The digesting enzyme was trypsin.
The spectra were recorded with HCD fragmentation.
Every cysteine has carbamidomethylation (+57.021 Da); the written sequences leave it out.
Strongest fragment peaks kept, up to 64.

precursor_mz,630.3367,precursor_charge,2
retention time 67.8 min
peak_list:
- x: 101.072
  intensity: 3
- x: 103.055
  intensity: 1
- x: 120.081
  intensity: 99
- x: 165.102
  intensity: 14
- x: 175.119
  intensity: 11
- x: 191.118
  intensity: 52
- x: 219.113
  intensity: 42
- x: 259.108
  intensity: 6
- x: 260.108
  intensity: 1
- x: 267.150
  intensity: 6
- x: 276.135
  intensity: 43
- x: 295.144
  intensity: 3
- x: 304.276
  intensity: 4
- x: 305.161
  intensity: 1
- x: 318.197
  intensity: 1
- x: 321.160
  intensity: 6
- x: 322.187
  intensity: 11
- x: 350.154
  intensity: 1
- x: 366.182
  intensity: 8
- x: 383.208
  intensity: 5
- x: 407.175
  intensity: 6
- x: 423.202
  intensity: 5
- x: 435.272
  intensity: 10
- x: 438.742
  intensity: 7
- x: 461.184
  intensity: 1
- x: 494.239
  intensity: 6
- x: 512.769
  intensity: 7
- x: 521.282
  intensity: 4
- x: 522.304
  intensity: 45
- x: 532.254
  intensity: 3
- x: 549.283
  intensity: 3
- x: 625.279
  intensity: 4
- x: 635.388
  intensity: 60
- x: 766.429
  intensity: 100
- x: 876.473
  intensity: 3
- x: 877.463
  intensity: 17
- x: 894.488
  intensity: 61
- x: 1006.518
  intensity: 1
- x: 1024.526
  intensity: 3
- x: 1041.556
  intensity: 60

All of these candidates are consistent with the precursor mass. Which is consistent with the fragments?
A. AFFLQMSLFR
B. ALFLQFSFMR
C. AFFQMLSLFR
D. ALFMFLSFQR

C fits best. Matches (b and y ions) = 9 for A, 1 for B, 14 for C and 1 for D.

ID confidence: confident
Marked peaks:
101.072,immonium Q
120.081,immonium F
175.119,y1
191.118,a2
219.113,b2
260.108,internal-QM
267.150,internal-FF-CO
276.135,internal-FQ
295.144,internal-FF
305.161,y2-NH3
318.197,y5^2
322.187,y2
366.182,b3
407.175,internal-FQM
423.202,internal-FFQ
435.272,y3
438.742,y7-H2O^2
494.239,b4
512.769,y8-NH3^2
521.282,y8^2
522.304,y4
625.279,b5
635.388,y5
766.429,y6
876.473,y7-H2O
877.463,y7-NH3
894.488,y7
1024.526,y8-NH3
1041.556,y8